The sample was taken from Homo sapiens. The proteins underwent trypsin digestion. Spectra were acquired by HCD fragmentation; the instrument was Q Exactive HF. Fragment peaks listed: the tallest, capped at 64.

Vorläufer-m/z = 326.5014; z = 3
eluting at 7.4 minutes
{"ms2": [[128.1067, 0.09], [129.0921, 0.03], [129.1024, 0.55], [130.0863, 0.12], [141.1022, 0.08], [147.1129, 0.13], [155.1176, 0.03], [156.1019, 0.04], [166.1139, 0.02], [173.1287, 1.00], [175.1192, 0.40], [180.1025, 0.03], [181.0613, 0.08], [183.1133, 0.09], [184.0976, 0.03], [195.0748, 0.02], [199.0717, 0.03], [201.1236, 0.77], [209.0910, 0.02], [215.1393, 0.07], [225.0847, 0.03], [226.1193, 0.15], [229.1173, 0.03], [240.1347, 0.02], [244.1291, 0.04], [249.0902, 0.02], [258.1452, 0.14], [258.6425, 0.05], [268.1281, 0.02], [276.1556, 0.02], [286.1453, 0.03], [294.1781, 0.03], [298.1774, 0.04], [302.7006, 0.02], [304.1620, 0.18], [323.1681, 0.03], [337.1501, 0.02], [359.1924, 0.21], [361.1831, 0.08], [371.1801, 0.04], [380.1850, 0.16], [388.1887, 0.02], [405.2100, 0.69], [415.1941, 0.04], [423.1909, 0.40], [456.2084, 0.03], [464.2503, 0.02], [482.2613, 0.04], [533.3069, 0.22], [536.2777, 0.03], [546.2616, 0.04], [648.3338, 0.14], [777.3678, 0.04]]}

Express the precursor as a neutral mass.
976.482 Da, which is the difference m/z − 1.00728 multiplied by 3.

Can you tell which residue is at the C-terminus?
Residue: arginine (R).

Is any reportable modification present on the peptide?
The answer is no.

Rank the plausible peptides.
SLEDKTER, 99%

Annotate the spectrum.
175.1192 y1; 304.1620 y2; 405.2100 y3; 533.3069 y4; 648.3338 y5; 777.3678 y6; 201.1236 b2; 258.6425 y4-NH3++; 380.1850 y6-H2O++; 183.1133 b2-H2O; 173.1287 a2; 244.1291 internal-DK; 359.1924 internal-KTE

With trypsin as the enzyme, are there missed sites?
Missed sites: 1, after K5.

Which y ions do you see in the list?
y1, y2, y3, y4, y5 and y6.

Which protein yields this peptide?
Prothrombin (F2, P00734), residues 346 to 353.

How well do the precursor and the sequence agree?
theoretical_mz=326.5015; error=-0.2 ppm.